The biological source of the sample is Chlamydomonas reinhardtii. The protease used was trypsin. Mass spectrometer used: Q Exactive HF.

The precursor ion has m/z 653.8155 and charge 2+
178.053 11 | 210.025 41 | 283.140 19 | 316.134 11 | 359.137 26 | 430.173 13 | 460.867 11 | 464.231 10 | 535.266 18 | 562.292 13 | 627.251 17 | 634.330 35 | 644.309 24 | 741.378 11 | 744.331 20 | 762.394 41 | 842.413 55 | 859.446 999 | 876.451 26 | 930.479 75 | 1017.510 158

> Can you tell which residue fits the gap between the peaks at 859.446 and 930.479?
The gap equals 71.033 and corresponds to alanine (A), which has a residue mass of 71.037.

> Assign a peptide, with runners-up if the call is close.
AAM(+15.99)SAPGAVAGMTR, probability 0.99

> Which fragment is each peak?
ion	m/z
b4-H2O	359.137
b5-H2O	430.173
y4	464.231
y5	535.266
y6	634.330
y8	762.394
y9-NH3	842.413
y9	859.446
y10	930.479
y11	1017.510

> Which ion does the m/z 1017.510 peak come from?
Peak m/z 1017.510 -> y11: the last 11 residues (SAPGAVAGMTR), charge 1+.

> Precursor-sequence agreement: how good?
Theoretical m/z = 653.8157, thus error = -0.4 ppm.

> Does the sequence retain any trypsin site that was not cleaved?
Missed sites: 0.